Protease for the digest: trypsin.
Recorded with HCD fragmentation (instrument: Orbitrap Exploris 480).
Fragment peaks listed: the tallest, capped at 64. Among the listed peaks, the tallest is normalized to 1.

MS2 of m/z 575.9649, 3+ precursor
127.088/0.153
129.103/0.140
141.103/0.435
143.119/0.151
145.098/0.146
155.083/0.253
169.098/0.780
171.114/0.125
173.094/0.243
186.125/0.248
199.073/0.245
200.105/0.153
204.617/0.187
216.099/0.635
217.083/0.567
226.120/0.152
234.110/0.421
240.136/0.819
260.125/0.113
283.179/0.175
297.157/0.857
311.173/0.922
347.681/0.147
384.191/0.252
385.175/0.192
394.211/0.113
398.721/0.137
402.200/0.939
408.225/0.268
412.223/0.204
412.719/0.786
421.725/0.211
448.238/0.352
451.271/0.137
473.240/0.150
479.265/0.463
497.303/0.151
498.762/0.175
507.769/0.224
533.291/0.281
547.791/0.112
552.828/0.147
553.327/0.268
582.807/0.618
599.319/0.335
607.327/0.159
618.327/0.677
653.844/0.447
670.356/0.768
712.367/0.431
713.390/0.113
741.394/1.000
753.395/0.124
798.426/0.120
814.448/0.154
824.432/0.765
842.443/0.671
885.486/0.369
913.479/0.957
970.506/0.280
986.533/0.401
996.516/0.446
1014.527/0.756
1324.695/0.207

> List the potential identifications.
IREEAAATATPAAAPAQS (confidence 99%)

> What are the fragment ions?
b2-NH3++ 127.088 | int PA-CO 141.103 | int AT-CO 145.098 | int AT-H2O 155.083 | int PA 169.098 | int AT 173.094 | int AQ 200.105 | y2-H2O 216.099 | y2-NH3 217.083 | y2 234.110 | int PAA 240.136 | int PAQ 297.157 | int PAAA 311.173 | y4-H2O 384.191 | y4-NH3 385.175 | y4 402.200 | int PAAAP 408.225 | b8-H2O++ 412.719 | b8++ 421.725 | b9-H2O++ 448.238 | y5 473.240 | int PAAAPA 479.265 | b10-H2O++ 498.762 | b10++ 507.769 | b12-H2O++ 582.807 | b5 599.319 | b13-H2O++ 618.327 | b14-H2O++ 653.844 | b6 670.356 | y8 712.367 | b7 741.394 | a8 814.448 | b8-H2O 824.432 | b8 842.443 | a9 885.486 | b9 913.479 | a10 986.533 | b10-H2O 996.516 | b10 1014.527 | b14 1324.695

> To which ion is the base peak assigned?
m/z: 741.394 | Ion: b7 | Description: the first 7 residues (IREEAAA), charge 1+

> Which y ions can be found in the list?
y2, y4, y5 and y8.